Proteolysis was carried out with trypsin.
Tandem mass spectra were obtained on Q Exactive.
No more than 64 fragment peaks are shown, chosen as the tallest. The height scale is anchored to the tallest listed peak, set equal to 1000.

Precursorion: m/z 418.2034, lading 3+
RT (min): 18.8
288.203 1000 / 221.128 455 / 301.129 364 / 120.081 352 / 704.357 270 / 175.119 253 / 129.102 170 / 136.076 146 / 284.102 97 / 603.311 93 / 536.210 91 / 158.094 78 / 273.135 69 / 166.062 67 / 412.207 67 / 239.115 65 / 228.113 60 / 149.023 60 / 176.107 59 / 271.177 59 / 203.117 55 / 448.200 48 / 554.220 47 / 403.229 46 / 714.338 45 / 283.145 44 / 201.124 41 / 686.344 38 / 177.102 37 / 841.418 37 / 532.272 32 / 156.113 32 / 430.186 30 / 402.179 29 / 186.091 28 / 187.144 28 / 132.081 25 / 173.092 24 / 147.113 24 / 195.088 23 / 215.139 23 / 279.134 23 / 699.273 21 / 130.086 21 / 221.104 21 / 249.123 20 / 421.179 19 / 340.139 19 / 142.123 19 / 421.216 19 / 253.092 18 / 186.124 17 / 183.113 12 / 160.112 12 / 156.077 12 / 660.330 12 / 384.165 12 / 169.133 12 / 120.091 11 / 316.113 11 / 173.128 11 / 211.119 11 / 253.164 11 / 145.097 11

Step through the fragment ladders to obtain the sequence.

Charge 3+ and m/z 418.2034 put the neutral mass of the precursor at 1251.588 Da.

y ions: C-terminus first, starting mass water plus a proton (19.018):
y1 175.119: +156.101 = R
y2 288.203: +113.084 = L/I
y3 403.229: +115.026 = D
y4 532.272: +129.043 = E
y5 603.311: +71.039 = A
y6 704.357: +101.046 = T
y7 841.418: +137.061 = H
Delta mass, final y ion to intact peptide (MH+): 411.18 = an unassigned stretch

Partial sequence: [411.18 Da]HTAEDLR. L = Leu or Ile.

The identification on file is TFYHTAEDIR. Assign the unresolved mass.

Gap 411.18 -> TFY (411.179)
Peptide mass: 1251.588 Da (calculated).

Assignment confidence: 0.99
Labelled peaks:
- 288.203: y2
- 221.128: a2
- 301.129: int YH
- 120.081: imm F
- 704.357: y6
- 175.119: y1
- 136.076: imm Y
- 603.311: y5
- 158.094: y1-NH3
- 273.135: int YH-CO
- 239.115: int HT
- 271.177: y2-NH3
- 448.200: int FYH
- 403.229: y3
- 686.344: y6-H2O
- 841.418: y7
- 532.272: y4
- 402.179: int YHT
- 173.092: int TA
- 221.104: int HT-H2O
- 249.123: b2
- 421.216: y7++
- 384.165: int YHT-H2O
- 316.113: int AED
- 211.119: int HT-CO
- 145.097: int TA-CO